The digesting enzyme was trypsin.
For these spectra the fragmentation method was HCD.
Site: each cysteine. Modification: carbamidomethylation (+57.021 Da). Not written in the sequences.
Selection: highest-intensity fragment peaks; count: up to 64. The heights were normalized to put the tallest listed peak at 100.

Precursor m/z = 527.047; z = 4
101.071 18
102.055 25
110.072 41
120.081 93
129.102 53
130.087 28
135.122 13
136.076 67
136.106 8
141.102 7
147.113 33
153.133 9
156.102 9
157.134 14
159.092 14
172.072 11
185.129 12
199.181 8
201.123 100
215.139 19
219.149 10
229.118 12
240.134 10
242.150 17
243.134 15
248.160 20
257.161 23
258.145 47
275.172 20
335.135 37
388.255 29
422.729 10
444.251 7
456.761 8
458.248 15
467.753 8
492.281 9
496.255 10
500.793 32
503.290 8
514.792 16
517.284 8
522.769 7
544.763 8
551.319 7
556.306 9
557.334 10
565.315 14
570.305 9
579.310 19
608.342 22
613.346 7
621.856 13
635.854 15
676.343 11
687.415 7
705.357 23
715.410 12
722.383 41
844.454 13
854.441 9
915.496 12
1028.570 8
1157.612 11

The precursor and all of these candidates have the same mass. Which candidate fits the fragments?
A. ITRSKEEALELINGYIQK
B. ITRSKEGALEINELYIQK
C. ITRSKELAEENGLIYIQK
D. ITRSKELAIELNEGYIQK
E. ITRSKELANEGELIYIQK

Select A (ITRSKEEALELINGYIQK). Matches among the b and y ions: 17 for A, 7 for B, 10 for C, 7 for D and 6 for E.

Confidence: 99%
Fragment assignments:
- 101.071: imm Q
- 102.055: imm E
- 129.102: y1-H2O
- 130.087: y1-NH3
- 136.076: imm Y
- 147.113: y1
- 215.139: b2
- 257.161: y2-H2O
- 258.145: y2-NH3
- 275.172: y2
- 335.135: int(NGY)
- 388.255: y3
- 422.729: b7²⁺
- 458.248: b8²⁺
- 514.792: b9²⁺
- 551.319: y4
- 570.305: b10-H2O²⁺
- 579.310: b10²⁺
- 608.342: y5
- 635.854: b11²⁺
- 687.415: a6
- 705.357: y6-NH3
- 715.410: b6
- 722.383: y6
- 844.454: b7
- 915.496: b8
- 1028.570: b9
- 1157.612: b10